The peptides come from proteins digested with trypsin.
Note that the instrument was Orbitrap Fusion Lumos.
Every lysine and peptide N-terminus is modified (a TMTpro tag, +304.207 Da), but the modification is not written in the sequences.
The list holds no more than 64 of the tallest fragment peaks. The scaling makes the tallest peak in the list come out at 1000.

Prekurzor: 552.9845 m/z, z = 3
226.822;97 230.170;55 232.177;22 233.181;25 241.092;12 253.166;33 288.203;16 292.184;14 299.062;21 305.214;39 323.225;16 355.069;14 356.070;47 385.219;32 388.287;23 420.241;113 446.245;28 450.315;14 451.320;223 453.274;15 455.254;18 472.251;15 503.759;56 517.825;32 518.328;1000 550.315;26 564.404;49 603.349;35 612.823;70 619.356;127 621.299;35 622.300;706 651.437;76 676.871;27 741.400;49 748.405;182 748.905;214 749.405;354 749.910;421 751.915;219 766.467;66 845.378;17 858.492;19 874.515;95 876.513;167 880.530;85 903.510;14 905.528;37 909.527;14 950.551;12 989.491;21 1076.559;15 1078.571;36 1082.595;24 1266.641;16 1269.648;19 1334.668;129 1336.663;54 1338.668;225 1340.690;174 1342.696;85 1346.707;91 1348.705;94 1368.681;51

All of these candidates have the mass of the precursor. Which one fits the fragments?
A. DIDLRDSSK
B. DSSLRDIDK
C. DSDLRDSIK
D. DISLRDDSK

Selected: C, DSDLRDSIK. b and y ions matched: 3 for A, 4 for B, 10 for C and 3 for D.

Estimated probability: 0.99
Annotation: 451.320: y1, 564.404: y2, 651.437: y3, 766.467: y4, 518.328: y6++, 619.356: y8++, 420.241: b1, 622.300: b3, 446.245: b5++, 503.759: b6++, 453.274: y5-NH3++, 989.491: b6-NH3, 385.219: internal DLR, 472.251: internal SDLR, 305.214: intact tag